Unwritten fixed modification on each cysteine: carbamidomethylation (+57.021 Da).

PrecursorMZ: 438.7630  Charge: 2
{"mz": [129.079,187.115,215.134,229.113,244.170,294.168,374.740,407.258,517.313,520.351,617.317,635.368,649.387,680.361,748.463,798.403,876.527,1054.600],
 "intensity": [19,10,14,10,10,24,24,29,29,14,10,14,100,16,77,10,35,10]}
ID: GAVEIIFK
Estimated confidence: medium
Assignments:
- y6 2+, 374.740
- y3, 407.258
- y4, 520.351
- y5, 649.387
- y6, 748.463
- parent, 876.527

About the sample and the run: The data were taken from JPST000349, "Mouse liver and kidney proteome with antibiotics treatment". Sample organism: Mus musculus. The enzyme used for digestion was trypsin. The measurements were made on TripleTOF 5600.